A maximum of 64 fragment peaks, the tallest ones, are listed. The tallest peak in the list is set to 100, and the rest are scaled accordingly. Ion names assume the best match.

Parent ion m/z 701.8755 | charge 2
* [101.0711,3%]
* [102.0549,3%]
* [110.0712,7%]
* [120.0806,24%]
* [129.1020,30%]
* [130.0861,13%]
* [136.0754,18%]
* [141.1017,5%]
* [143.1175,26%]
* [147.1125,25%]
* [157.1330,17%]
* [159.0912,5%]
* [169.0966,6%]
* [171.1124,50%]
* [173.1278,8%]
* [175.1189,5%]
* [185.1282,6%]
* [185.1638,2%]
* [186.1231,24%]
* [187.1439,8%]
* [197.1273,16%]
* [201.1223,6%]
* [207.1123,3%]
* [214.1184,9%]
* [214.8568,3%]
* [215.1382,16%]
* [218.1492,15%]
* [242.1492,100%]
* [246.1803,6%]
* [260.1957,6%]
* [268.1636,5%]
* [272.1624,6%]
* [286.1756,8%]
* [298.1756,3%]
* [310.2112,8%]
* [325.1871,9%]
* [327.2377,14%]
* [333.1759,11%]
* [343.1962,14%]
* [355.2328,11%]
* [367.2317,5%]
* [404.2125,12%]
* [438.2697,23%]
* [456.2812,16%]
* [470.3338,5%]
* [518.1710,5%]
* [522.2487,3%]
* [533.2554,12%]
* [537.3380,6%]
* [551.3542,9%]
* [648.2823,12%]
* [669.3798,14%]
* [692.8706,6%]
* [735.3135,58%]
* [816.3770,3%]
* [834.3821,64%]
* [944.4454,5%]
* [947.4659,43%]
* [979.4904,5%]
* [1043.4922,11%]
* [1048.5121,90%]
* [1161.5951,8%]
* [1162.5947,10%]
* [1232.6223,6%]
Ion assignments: 147.1125 = y1 +K; 218.1492 = y2 +A; 333.1759 = y3 +D; 404.2125 = y4 +A; 533.2554 = y5 +E; 648.2823 = y6 +D; 735.3135 = y7 +S; 834.3821 = y8 +V; 947.4659 = y9 +L; 1048.5121 = y10 +T; 1161.5951 = y11 +I; 1232.6223 = y12 +A; 171.1124 = b2 +GL; 242.1492 = b3 +A; 355.2328 = b4 +I; 456.2812 = b5 +T; 129.1020 = y1-18; 130.0861 = y1-17; 201.1223 = y2-17; 816.3770 = y8-18; 438.2697 = b5-18; 551.3542 = b6-18; 143.1175 = a2; 327.2377 = a4; 692.8706 = precursor-18^2+; 157.1330 = int LA-28; 185.1282 = int LA; 187.1439 = int IT-28; 197.1273 = int IT-18; 215.1382 = int IT; 268.1636 = int AIT-18; 286.1756 = int AIT; 102.0549 = immonium E; 1162.5947 = y11 isotope
Likeliest peptide: GLAITLVSDEADAK
Assignment confidence: 0.99
Modified residues: none; Formula: C60H103N15O23; Calculated monoisotopic mass: 1401.7351 Da; Precursor mass error: +0.9 ppm; Bond coverage: 12 of 13; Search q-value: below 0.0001; From protein: RNA helicase (A0A7M7Q6G7); Position in protein: 383-396; Species: Nasonia vitripennis; Order not fixed by the main ion series: G1-L2

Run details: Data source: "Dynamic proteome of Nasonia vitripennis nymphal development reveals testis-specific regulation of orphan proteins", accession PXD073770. The sample was taken from Nasonia vitripennis. Enzyme used for proteolysis: trypsin. The data come from Q Exactive HF.